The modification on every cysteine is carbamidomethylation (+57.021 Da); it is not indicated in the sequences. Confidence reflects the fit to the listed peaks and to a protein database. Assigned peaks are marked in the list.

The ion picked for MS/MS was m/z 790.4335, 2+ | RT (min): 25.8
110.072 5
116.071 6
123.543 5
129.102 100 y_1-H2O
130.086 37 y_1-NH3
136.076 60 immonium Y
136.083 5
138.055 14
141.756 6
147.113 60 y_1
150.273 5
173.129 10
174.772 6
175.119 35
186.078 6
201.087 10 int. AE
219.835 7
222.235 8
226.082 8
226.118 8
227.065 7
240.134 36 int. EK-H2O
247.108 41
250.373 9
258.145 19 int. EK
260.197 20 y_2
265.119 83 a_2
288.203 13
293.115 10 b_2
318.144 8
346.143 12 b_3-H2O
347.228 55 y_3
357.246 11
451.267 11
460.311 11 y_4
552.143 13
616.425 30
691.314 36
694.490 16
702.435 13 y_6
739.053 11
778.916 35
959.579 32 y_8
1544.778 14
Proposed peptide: EYAEKEKELISLK
Match probability: 0.99
Competing matches: nothing close
Modified residues: none | Molecular formula: C71H118N16O24 | Monoisotopic mass: 1578.8505 Da | Bonds covered: 7 of 12 | Neutral mass: 1578.852 Da | Residues whose order the peaks leave open: E1-Y2, A3-K5, E6-K7, E8-L9

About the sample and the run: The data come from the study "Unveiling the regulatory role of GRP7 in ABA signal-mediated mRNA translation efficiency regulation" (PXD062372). Sample: Arabidopsis thaliana. Digested with trypsin. The fragmentation method was HCD.